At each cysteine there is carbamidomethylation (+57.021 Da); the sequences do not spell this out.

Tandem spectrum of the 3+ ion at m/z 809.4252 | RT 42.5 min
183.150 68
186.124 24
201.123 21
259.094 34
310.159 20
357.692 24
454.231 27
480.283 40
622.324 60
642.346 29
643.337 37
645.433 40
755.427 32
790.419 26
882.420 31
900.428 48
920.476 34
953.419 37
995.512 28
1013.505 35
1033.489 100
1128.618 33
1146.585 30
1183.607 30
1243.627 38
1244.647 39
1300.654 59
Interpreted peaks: 186.124 internal GK; 259.094 b2; 454.231 internal PINE; 480.283 y4; 622.324 y10++; 643.337 y5; 790.419 y6; 882.420 b8-H2O; 900.428 b8; 995.512 b9-H2O; 1013.505 b9; 1033.489 y8; 1146.585 y9; 1183.607 b11; 1243.627 y10; 1300.654 y11
Best hit: EEIGKVDEILGPINEFYFSVK
Probability: 99%
Elemental formula: C113H172N24O35; Calculated mass: 2425.2417 Da; Mass error: +5.0 ppm; Explained intensity: 63%; Cleavages seen: 10 of 20; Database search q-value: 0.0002; Measured neutral mass: 2425.254 Da; Order taken from the database: I3-E8, N14-E15, F18-K21

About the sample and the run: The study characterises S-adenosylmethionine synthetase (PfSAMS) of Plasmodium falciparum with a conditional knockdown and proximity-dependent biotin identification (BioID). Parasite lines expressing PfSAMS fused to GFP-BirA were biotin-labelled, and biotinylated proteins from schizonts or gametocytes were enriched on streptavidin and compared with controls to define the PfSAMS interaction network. Experimental condition: organism: Plasmodium falciparum; strain: NF54; extract: streptavidin pull-down of biotinylated proteins; method: nanoLC-MS/MS Orbitrap Exploris 480 DDA positive mode. The digesting enzyme was trypsin. Fragmentation technique: HCD.